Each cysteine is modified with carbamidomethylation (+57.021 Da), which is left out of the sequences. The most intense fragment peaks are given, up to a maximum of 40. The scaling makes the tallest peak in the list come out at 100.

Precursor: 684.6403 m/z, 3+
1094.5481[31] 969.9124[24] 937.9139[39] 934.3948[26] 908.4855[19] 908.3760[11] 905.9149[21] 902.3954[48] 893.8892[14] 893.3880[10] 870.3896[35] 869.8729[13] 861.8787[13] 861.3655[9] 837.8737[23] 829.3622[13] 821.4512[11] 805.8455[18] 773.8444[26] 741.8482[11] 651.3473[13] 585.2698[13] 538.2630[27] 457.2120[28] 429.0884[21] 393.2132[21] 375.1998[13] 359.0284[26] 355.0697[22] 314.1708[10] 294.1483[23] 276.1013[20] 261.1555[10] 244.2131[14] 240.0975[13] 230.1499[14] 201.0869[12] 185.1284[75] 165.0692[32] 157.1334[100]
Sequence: LAEQSERYDEM[+15.9949]VQYM[+15.9949]K
Confidence: fairly confident
Could also be: none in contention
Chemical formula: C86H134N22O32S2
Calculated mass: 2050.8976 Da
Precursor error: +0.7 ppm
From protein: 14-3-3 protein 3 (EHI_006810, P42650)
Location: 14-29
Organism: Entamoeba histolytica
Stretches of unproven order: S5-V12, M15-K16
What each peak is:
- y2+, 294.15
- y3+, 457.21
- y4+, 585.27
- y12++, 805.85
- y13++, 869.87
- y14++, 934.39
- y15++, 969.91
- b2+, 185.13
- b3+, 314.17
- y2-CH4SO+, 230.15
- y3-CH4SO+, 393.21
- y12-CH4SO++, 773.84
- y13-CH4SO++, 837.87
- y13-NH3++, 861.37
- y14-CH4SO++, 902.40
- y15-CH4SO++, 937.91
- a2+, 157.13

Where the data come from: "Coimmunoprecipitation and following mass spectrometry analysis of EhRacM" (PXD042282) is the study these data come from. The sample comes from Entamoeba histolytica HM-1:IMSS. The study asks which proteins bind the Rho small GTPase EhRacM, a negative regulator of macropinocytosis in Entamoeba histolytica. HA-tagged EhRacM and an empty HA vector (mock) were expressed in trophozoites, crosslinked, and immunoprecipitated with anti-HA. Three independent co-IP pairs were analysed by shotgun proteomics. The sample: strain: HM-1:IMSS; material: trophozoites; genotype: empty vector (pEhEx-HA mock); treatment: DSP crosslinking; medium: BIS medium; extract: anti-HA co-immunoprecipitation eluate. Digested with trypsin. What were the spectra measured on? Orbitrap Fusion Lumos.